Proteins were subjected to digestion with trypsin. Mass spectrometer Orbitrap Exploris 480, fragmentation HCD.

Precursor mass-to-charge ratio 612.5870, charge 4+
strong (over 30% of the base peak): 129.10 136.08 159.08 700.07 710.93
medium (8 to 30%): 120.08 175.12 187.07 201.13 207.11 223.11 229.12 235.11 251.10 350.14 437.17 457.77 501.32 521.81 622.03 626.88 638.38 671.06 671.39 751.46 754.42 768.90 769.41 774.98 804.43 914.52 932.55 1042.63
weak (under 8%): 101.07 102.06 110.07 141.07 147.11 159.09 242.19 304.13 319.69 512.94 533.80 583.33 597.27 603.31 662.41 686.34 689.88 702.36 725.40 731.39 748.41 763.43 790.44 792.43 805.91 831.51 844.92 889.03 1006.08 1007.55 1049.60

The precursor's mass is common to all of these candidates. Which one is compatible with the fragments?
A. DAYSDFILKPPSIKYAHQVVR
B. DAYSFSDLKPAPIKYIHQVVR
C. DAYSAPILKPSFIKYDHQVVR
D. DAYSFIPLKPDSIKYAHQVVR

The answer is B.

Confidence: near certain
Peaks accounted for:
immonium Q 101.07
immonium H 110.07
immonium F 120.08
immonium Y 136.08
a2 159.08
y1 175.12
b2 187.07
internal DL-CO 201.13
internal AY-CO 207.11
internal YS-CO 223.11
internal DL 229.12
internal AY 235.11
internal LK 242.19
internal YS 251.10
y5²⁺ 319.69
b3 350.14
b4 437.17
y7²⁺ 457.77
y4 501.32
y8²⁺ 521.81
y16³⁺ 622.03
y10²⁺ 626.88
y5 638.38
y11²⁺ 662.41
y17³⁺ 671.06
y17³⁺ iso1 671.39
y18³⁺ 700.07
y12²⁺ 710.93
y6 751.46
y19³⁺ 754.42
y13²⁺ 774.98
y15²⁺ 889.03
y7 914.52
y16²⁺ 932.55
y17²⁺ 1006.08
y8 1042.63
y18²⁺ 1049.60